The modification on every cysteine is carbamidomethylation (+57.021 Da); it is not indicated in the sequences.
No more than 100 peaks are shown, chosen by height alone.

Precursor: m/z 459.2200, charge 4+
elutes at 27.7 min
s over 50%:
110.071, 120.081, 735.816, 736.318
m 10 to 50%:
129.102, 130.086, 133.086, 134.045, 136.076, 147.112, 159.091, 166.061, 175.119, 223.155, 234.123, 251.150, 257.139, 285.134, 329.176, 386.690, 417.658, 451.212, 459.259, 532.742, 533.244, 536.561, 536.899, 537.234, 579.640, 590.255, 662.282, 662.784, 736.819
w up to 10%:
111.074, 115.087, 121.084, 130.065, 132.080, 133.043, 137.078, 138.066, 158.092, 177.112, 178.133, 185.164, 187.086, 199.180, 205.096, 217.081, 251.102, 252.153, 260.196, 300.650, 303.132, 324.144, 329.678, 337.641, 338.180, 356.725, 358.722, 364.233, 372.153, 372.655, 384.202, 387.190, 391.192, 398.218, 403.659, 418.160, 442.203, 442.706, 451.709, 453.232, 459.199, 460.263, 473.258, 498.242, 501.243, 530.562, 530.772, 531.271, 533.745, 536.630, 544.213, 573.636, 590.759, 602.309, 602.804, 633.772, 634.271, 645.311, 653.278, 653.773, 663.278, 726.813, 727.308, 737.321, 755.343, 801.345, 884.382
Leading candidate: IIHFGSDYEDRYYR
How sure: secure, 99%
Modifications: none
Formula: C84H116N22O25
Calculated monoisotopic mass: 1832.8482 Da
Error: +1.5 ppm
Bonds covered: 12 of 13
Protein's organism: Homo sapiens
Observed mass: 1832.851 Da
Order not fixed by the main ion series: none
Explained peaks:
110.071 → imm(H)
111.074 → imm(H) isotope
120.081 → imm(F)
121.084 → imm(F) isotope
136.076 → imm(Y)
137.078 → imm(Y) isotope
158.092 → y1-NH3
175.119 → y1
199.180 → a2
205.096 → int FG
223.155 → int IH-CO
251.150 → int IH
252.153 → int IH isotope
257.139 → int HF-CO
285.134 → int HF
329.176 → y4(2+)
329.678 → y4(2+) isotope
338.180 → y2
364.233 → b3
386.690 → y5(2+)
387.190 → y5(2+) isotope
398.218 → int IHF
442.203 → y6-H2O(2+)
442.706 → y6-H2O(2+) isotope
451.212 → y6(2+)
451.709 → y6(2+) isotope
501.243 → y3
532.742 → y7(2+)
533.244 → y7(2+) isotope
533.745 → y7(2+) 2nd isotope
536.561 → y12(3+)
536.899 → y12(3+) isotope
537.234 → y12(3+) 2nd isotope
590.255 → y8(2+)
590.759 → y8(2+) isotope
633.772 → y9(2+)
634.271 → y9(2+) isotope
653.278 → y10-H2O(2+)
653.773 → y10-H2O(2+) isotope
662.282 → y10(2+)
662.784 → y10(2+) isotope
726.813 → y11-H2O(2+)
727.308 → y11-H2O(2+) isotope
735.816 → y11(2+)
736.318 → y11(2+) isotope
736.819 → y11(2+) 2nd isotope
737.321 → y11(2+) 3rd isotope
755.343 → y5-NH3
884.382 → y6-NH3

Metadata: Sample origin: Homo sapiens. Sample conditions: material: urine; clinical group: healthy; extract: protein fraction (ultrafiltration retentate, digested); fraction: fraction 7-9; method: LC-MS/MS, Q Exactive. These are HCD spectra.